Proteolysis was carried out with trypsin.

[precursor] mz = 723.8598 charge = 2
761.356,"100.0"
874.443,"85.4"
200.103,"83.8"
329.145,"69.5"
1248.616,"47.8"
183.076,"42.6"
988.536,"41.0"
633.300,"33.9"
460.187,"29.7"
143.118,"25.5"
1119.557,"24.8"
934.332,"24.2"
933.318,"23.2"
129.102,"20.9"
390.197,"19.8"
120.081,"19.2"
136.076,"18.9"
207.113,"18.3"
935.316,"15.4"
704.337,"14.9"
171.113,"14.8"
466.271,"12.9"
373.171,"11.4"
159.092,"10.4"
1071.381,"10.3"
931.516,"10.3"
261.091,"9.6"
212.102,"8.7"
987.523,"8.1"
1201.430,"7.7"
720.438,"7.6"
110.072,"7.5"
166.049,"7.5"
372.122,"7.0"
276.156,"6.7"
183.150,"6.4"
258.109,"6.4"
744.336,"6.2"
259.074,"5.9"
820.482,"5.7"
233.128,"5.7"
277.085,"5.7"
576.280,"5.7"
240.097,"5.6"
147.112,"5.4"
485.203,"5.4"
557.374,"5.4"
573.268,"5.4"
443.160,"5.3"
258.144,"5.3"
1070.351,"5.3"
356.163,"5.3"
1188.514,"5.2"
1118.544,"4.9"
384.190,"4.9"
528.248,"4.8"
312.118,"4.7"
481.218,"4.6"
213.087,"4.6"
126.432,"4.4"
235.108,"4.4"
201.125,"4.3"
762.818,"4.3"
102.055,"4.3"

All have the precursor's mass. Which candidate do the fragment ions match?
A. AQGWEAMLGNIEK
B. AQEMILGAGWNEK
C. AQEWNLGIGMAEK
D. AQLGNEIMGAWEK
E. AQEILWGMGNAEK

Answer: B, AQEMILGAGWNEK. b and y ions that find a matching peak: 3 for A, 13 for B, 5 for C, 3 for D and 5 for E.

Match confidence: 0.99
Peak annotations:
  102.055 E immonium
  129.102 y1-H2O
  143.118 LG-CO internal
  147.112 y1
  159.092 W immonium
  171.113 LG internal
  183.076 b2-NH3
  200.103 b2
  240.097 QE-H2O internal
  258.109 QE internal
  258.144 y2-H2O
  261.091 EM internal
  276.156 y2
  312.118 b3-NH3
  329.145 b3
  373.171 y3-NH3
  390.197 y3
  443.160 b4-NH3
  460.187 b4
  573.268 b5
  576.280 y4
  633.300 y5
  704.337 y6
  744.336 y7-NH3
  761.356 y7
  874.443 y8
  987.523 y9